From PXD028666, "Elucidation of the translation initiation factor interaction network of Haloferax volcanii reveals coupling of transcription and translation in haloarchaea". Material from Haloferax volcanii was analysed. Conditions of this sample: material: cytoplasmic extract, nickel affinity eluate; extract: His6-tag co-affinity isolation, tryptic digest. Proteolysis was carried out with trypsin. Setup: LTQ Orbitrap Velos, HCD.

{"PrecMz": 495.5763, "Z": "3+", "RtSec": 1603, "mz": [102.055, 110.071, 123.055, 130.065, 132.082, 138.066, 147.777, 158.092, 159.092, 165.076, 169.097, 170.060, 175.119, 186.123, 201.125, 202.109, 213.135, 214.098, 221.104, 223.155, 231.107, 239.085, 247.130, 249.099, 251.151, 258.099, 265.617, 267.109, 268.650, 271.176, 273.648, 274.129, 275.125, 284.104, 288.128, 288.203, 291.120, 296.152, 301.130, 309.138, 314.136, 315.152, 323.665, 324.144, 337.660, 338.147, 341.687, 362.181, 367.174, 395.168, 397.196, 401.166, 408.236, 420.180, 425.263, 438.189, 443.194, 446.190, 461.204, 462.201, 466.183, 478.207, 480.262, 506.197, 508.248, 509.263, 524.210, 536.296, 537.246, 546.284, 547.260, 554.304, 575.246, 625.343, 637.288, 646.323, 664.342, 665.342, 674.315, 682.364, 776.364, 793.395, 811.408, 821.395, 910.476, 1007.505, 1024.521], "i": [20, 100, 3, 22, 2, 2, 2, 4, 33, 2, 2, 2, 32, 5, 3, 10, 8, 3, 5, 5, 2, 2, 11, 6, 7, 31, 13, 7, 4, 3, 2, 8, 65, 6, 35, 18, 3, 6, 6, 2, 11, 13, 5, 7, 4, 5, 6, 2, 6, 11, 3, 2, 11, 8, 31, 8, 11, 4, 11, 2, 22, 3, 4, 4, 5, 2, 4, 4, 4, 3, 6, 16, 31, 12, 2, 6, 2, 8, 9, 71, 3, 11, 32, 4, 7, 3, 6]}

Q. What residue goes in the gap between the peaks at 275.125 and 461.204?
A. The match is tryptophan (W): gap 186.079, residue mass 186.079.

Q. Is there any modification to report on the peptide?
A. No.

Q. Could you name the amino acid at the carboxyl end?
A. Arginine (R).

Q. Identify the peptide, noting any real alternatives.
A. HHWNVEGAEHLR (99%)

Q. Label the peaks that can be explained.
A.
  175.119 y_1
  288.203 y_2
  425.263 y_3
  213.135 y_3 2+
  554.304 y_4
  625.343 y_5
  682.364 y_6
  341.687 y_6 2+
  811.408 y_7
  910.476 y_8
  1024.521 y_9
  275.125 b_2
  138.066 b_2 2+
  461.204 b_3
  231.107 b_3 2+
  575.246 b_4
  288.128 b_4 2+
  674.315 b_5
  337.660 b_5 2+
  158.092 y_1-NH3
  271.176 y_2-NH3
  408.236 y_3-NH3
  536.296 y_4-H2O
  268.650 y_4-H2O 2+
  665.342 y_6-NH3
  793.395 y_7-H2O
  397.196 y_7-H2O 2+
  443.194 b_3-H2O
  247.130 a_2
  646.323 a_5
  223.155 int HL-CO
  249.099 int EH-H2O
  251.151 int HL
  267.109 int EH
  296.152 int HW-CO
  301.130 int WN
  324.144 int HW
  338.147 int AEH
  395.168 int GAEH
  438.189 int HWN
  102.055 E immonium
  110.071 H immonium
  159.092 W immonium

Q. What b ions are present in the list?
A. b2, b3, b4 and b5.

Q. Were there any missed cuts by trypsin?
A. No missed cleavages.

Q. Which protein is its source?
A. DNA starvation/stationary phase protection protein (FQA18_13125, A0A6C0UPM3), residues 50 to 61; number of other genes with the same peptide: 1.

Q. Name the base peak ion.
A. The ion H immonium gives the peak at m/z 110.071; it corresponds to the immonium ion of histidine.